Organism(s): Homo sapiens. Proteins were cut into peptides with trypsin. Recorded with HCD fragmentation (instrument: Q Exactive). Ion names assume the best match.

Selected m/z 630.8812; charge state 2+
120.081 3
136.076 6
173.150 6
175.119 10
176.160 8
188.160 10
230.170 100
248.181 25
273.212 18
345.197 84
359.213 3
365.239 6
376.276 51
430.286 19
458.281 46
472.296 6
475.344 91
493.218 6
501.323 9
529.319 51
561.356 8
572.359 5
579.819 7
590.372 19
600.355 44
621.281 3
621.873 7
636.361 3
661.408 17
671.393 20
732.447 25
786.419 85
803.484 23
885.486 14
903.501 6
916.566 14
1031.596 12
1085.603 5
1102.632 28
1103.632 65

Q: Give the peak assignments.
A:
m/z 376.276: y1 +K[TMT6plex]
m/z 475.344: y2 +V
m/z 590.372: y3 +D
m/z 661.408: y4 +A
m/z 732.447: y5 +A
m/z 803.484: y6 +A
m/z 916.566: y7 +L
m/z 345.197: b1 +[TMT6plex]-D
m/z 458.281: b2 +L
m/z 529.319: b3 +A
m/z 600.355: b4 +A
m/z 671.393: b5 +A
m/z 786.419: b6 +D
m/z 885.486: b7 +V
m/z 572.359: y3-18
m/z 430.286: a2
m/z 501.323: a3
m/z 621.873: precursor-18^2
m/z 230.170: cleaved tag

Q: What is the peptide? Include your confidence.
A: [TMT6plex]-DLAAADVK[TMT6plex] (confidence 0.99)